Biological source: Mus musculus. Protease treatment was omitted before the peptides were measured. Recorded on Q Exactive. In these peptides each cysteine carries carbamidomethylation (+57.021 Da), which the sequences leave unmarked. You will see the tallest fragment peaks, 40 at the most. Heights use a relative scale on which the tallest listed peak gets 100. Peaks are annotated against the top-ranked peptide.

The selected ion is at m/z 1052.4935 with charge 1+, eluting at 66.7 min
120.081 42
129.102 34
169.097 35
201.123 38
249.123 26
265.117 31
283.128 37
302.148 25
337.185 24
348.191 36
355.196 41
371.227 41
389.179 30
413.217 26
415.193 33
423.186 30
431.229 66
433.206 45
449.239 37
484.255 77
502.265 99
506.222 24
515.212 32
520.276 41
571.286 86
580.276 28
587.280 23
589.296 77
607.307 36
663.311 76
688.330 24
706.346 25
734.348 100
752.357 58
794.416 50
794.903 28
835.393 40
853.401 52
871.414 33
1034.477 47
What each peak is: y2 +TY at 283.128; b2 +SL at 201.123; b3 +F at 348.191; b4 +T at 449.239; b5 +A at 520.276; b6 +S at 607.307; b8 +YT at 871.414; y2-H2O at 265.117; y4-H2O at 515.212; b4-H2O at 431.229; b5-H2O at 502.265; b6-H2O at 589.296; b7-H2O at 752.357; b8-H2O at 853.401; prec-H2O at 1034.477; int FT at 249.123; int TASY at 423.186; F immonium at 120.081
Likeliest peptide: SLFTASYTY (0.99)
Molecular formula: C50H69N9O16; Error: -0.0 ppm; Intensity explained: 47%; Cleavages seen: 7 of 8; Species: Mus musculus; Precursor neutral mass: 1051.486 Da